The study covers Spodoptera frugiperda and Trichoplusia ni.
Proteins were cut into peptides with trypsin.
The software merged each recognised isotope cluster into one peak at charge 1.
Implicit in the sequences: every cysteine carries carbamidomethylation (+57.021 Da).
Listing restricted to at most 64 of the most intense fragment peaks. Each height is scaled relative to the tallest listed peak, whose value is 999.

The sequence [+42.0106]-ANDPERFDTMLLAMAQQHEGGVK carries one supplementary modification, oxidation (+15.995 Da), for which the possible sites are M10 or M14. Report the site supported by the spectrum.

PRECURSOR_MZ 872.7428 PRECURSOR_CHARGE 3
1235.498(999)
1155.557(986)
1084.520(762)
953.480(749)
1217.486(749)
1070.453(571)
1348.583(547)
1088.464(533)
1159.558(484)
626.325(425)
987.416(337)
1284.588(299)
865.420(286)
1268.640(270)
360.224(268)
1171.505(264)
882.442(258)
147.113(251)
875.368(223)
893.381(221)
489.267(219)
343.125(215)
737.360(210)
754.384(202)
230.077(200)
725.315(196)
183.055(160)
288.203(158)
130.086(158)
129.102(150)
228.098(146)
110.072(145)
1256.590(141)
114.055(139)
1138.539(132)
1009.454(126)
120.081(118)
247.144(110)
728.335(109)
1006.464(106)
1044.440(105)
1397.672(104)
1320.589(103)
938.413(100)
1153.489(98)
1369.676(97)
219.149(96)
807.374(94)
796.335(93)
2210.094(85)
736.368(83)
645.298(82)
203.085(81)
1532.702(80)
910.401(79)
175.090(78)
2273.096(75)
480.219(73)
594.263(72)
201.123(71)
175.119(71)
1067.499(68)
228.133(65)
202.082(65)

y10 at 1084.520, y11 at 1155.557 and b10 at 1235.498 can be explained by M10 but not by M14. Site assignment: M10 ([+42.0106]-ANDPERFDTM[+15.9949]LLAMAQQHEGGVK).

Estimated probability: 99%
Peak labels: immonium H (110.072), b1 (114.055), immonium F (120.081), y1-H2O (129.102), y1-NH3 (130.086), y1 (147.113), AM-CO internal (175.090), ND-CO internal (202.082), AM internal (203.085), b2 (228.098), ND internal (230.077), b3 (343.125), y4 (360.224), y5 (489.267), y6 (626.325), PERFD internal (645.298), b6 (725.315), y7-H2O (736.368), y7-NH3 (737.360), y7 (754.384), y8-NH3 (865.420), y8 (882.442), y9 (953.480), b8 (987.416), y10-NH3 (1067.499), b9-H2O (1070.453), y10 (1084.520), b9 (1088.464), y11-NH3 (1138.539), y11 (1155.557), b10-CH4SO (1171.505), b10-H2O (1217.486), b10 (1235.498), y12 (1268.640), b11-CH4SO (1284.588), a11 (1320.589), b11 (1348.583), b12-CH4SO (1397.672), b13 (1532.702), y20-CH4SO (2210.094)